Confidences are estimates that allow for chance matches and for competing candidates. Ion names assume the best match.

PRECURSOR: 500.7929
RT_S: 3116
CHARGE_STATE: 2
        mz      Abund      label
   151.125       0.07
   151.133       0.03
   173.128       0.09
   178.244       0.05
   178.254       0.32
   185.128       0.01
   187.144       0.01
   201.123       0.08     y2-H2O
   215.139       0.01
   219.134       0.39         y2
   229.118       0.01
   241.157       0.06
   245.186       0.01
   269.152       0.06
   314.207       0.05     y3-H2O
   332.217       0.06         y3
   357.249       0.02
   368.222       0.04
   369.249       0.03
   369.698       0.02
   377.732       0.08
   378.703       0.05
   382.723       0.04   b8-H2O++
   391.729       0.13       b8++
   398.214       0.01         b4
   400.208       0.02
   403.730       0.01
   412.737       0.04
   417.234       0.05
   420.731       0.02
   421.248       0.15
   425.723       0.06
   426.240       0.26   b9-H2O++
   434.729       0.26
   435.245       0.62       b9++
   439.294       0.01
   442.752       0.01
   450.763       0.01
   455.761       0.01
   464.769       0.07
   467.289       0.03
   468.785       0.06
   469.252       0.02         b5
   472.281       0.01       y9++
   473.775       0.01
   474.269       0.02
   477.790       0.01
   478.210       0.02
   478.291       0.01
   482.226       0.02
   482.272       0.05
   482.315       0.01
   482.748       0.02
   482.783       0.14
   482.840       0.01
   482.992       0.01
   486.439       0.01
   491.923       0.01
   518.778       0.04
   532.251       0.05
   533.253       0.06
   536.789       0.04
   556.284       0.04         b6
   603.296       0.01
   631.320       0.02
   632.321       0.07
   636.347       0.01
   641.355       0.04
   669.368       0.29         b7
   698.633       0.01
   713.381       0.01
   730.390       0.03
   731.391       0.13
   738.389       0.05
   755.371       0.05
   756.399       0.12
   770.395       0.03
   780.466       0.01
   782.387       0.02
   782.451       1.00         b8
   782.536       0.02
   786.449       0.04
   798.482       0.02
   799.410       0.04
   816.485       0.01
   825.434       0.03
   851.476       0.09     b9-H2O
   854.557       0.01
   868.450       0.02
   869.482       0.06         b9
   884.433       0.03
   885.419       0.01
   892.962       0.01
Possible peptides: {"GPRSASLLSL": "99%"}
Calculated monoisotopic mass: 999.5713 Da
Precursor mass error: -0.0 ppm
Matched intensity: 50%
Backbone bonds with an ion: 7 of 9
Protein match: G-protein-signaling modulator 3 (GPSM3, Q9Y4H4)
Precursor neutral mass: 999.571 Da

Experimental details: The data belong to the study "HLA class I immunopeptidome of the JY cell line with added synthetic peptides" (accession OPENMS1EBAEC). The analysed material came from Homo sapiens. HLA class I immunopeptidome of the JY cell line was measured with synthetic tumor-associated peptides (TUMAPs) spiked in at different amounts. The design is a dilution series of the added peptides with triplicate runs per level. Sample details: strain: JY cell line. No protease was added before measurement. For these spectra the fragmentation method was CID.